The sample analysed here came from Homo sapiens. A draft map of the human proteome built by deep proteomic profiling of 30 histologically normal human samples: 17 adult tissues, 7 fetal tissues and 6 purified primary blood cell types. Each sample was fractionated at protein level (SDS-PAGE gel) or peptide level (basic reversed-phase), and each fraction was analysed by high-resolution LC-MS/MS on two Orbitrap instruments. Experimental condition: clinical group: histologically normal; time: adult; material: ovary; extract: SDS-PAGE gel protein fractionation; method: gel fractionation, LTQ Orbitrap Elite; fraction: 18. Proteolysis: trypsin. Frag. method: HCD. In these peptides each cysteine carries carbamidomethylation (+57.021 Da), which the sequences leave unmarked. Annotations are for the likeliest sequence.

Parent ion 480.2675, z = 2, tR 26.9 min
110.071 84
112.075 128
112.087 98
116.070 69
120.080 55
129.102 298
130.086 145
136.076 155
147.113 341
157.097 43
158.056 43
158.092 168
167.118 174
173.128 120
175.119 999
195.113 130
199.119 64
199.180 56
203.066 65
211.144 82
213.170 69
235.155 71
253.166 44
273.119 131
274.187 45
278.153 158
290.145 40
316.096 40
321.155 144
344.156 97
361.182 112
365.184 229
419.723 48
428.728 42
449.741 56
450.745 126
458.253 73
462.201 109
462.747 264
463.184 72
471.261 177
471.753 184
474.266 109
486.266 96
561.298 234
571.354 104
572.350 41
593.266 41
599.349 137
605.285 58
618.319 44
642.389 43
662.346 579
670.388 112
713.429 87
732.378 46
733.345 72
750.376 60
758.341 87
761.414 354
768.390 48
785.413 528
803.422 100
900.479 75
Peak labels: R-NH3 immonium at 112.087, y1-NH3 at 158.092, y1 at 175.119, b1 at 199.119, y2-NH3 at 273.119, y2 at 290.145, y3-NH3 at 344.156, y3 at 361.182, precursor-H2O(2+) at 471.261, precursor-NH3(2+) at 471.753, y4 at 474.266, b4 at 486.266, y5 at 561.298, a5 at 571.354, b5 at 599.349, a6 at 642.389, y6 at 662.346, b6 at 670.388, y7 at 761.414, b7-NH3 at 768.390, b7 at 785.413
Candidate: (ac)-RVTSIADR
Conf.: 0.99
Mods: acetylation on the N-terminus
Molecular formula: C39H70N14O14
Monoisotopic mass: 958.5196 Da
Intensity explained: 51%
Backbone bonds with an ion: 7 of 7
Measured neutral mass: 958.520 Da
Residues the ladder does not order: none